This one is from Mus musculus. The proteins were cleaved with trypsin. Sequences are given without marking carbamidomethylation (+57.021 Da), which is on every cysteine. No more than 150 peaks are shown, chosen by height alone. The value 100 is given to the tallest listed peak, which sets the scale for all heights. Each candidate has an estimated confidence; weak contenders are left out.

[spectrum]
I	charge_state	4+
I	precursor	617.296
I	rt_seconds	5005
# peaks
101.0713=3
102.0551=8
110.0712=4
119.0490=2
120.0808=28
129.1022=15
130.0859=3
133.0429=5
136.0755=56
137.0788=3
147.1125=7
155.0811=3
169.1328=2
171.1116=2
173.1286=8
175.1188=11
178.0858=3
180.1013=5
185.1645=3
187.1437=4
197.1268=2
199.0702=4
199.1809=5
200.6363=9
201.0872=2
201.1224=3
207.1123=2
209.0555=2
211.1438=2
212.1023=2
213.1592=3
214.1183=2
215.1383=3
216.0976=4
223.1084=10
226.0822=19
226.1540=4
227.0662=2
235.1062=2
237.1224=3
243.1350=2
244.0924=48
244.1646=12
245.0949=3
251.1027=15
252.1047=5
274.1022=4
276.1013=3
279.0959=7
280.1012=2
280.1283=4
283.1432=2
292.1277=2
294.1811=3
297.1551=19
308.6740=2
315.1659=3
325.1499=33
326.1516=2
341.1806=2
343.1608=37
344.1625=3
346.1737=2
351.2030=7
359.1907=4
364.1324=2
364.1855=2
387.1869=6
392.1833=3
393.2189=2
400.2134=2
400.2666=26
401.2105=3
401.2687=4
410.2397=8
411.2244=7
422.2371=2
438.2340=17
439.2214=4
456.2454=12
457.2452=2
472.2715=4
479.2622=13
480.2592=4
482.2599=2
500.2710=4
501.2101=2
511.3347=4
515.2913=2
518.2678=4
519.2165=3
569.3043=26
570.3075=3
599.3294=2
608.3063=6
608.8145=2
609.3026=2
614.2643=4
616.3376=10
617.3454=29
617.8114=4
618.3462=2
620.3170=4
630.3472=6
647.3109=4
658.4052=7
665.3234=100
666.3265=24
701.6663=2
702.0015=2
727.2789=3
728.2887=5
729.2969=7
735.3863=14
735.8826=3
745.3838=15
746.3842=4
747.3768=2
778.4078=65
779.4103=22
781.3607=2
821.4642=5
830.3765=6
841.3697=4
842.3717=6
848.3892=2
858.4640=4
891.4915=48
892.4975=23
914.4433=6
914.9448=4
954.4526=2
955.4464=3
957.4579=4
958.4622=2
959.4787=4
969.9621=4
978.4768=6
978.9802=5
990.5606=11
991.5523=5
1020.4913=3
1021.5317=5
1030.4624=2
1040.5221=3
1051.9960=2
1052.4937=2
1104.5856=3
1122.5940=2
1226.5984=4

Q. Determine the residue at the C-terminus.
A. Arginine, written R.

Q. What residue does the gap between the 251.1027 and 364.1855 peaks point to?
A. The match is leucine or isoleucine (L/I): gap 113.0828, residue mass 113.0841.

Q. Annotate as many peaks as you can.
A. 175.12 y1 +R | 400.27 y3 +PK | 200.64 y3^2 | 515.29 y4 +D | 308.67 y5^2 +T | 745.38 y6 +E | 858.46 y7 +I | 480.26 y8^2 +T | 914.44 y15^2 | 978.48 y16^2 +Q | 1052.00 y17^2 +M[Oxidation] | 701.67 y17^3 | 251.10 b2 +YS | 364.19 b3 +I | 969.96 y16-NH3^2 | 346.17 b3-H2O | 223.11 a2 | 341.18 internal-DPK | 101.07 immonium Q | 102.06 immonium E | 120.08 immonium F | 136.08 immonium Y | 137.08 immonium Y isotope | 252.10 b2 isotope | 401.27 y3 isotope | 702.00 y17^3 isotope | 746.38 y6 isotope | 914.94 y15^2 isotope | 978.98 y16^2 isotope | 1052.49 y17^2 isotope

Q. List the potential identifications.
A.
1. YSIM[Oxidation]QGEYRDTFTIETDPKR: high, 99%

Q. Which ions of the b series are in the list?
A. b2 and b3.

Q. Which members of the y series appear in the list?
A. y1, y3, y4, y5, y6, y7, y8, y15, y16 and y17.

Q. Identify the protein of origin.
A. Cadherin-5 (Cdh5, P55284), residues 293 to 312.